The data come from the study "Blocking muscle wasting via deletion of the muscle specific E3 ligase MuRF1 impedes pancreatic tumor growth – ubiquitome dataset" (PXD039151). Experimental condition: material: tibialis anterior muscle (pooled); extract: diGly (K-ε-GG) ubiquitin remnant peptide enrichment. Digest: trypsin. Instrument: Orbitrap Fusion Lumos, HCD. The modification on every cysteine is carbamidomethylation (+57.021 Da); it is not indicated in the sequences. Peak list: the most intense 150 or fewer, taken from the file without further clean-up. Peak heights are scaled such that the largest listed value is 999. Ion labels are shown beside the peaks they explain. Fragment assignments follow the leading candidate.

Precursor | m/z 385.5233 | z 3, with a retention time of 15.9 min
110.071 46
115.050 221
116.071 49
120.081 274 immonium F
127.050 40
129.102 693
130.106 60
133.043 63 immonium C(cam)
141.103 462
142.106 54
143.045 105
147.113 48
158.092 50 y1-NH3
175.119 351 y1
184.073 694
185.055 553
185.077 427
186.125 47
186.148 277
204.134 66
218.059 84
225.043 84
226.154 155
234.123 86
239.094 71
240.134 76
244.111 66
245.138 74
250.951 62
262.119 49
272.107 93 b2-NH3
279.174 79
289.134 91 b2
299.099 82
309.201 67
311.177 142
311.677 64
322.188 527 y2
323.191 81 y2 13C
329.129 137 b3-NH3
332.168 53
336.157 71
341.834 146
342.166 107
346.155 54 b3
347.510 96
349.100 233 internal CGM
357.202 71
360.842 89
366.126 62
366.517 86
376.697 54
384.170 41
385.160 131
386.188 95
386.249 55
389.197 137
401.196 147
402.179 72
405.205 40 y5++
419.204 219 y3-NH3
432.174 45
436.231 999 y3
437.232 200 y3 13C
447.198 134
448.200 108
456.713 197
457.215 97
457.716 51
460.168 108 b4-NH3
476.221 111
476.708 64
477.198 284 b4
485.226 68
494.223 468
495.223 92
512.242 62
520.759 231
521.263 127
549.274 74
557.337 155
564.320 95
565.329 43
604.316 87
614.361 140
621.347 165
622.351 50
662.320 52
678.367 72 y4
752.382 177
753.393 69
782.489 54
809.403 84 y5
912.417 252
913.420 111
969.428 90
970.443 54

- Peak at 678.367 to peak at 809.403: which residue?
  A gap of 131.036 fits methionine (M), residue mass 131.040.

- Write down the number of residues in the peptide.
  Residue count: 8.

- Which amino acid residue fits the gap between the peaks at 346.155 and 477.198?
  A residue mass of 131.040, that of methionine (M), matches the observed gap of 131.043.

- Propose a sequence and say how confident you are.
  {"KCGMK[+114.0429]NFR": "99%"}

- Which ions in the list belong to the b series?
  b2, b3 and b4.

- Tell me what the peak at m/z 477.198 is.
  The ion observed at m/z 477.198 is b4. It represents the first 4 residues (KCGM), charge 1+.

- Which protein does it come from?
  Ubiquitin-conjugating enzyme E2 L3 (Ube2l3, P68037), residues 16 to 23.